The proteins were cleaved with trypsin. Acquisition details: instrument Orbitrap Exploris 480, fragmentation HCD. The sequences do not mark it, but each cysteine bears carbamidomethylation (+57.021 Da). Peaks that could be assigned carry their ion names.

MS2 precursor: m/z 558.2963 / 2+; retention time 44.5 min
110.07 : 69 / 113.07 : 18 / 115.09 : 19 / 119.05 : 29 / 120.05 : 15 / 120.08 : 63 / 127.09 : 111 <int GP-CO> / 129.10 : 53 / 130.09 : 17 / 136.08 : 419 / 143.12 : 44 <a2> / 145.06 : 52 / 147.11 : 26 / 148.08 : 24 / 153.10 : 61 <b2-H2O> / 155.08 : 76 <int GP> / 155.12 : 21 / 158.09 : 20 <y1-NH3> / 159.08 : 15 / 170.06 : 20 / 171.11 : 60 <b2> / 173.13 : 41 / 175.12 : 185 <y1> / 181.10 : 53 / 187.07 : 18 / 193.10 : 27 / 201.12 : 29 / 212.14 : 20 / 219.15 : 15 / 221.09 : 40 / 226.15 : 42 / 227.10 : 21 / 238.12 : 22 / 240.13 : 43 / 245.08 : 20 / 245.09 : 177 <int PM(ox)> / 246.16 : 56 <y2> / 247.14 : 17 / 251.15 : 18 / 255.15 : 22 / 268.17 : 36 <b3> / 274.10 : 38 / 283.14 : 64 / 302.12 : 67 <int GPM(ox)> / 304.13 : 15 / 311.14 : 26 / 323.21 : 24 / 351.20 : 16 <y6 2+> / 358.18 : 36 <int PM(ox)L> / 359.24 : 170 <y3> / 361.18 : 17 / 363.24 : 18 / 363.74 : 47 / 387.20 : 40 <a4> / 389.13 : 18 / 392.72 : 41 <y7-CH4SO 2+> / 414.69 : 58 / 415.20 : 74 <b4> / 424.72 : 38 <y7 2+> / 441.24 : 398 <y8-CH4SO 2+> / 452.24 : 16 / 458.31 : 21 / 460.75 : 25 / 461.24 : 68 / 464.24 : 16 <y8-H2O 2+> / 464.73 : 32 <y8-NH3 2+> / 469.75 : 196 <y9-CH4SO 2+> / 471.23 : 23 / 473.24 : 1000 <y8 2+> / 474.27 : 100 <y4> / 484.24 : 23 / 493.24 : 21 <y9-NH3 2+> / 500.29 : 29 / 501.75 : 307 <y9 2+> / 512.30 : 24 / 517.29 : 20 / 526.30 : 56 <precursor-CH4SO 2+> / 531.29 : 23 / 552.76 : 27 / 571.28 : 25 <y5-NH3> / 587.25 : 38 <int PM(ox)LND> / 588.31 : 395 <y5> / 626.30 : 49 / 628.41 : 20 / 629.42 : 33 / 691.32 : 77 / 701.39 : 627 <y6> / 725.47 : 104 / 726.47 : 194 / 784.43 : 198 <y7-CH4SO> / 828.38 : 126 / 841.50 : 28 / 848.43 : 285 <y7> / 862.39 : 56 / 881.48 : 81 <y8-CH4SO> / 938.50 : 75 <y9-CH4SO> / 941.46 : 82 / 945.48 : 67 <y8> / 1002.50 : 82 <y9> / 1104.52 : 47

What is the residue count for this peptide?
A total of 10 residues.

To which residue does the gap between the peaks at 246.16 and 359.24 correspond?
The gap comes to 113.08. The residue that fits is leucine or isoleucine (L/I), residue mass 113.08.

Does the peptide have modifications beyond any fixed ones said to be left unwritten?
Yes. Mods: oxidation on M4.

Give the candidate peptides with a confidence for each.
LGPM(ox)LNDLAR
Match confidence: very high

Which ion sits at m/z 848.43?
What appears at m/z 848.43 is y7, namely the last 7 residues (MLNDLAR), charge 1+.

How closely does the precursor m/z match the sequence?
theoretical_mz=558.2975; error=-2.2 ppm.

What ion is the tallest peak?
At m/z 473.24: y8 2+, corresponding to the last 8 residues (PMLNDLAR), charge 2+.

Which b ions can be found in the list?
b2, b3 and b4.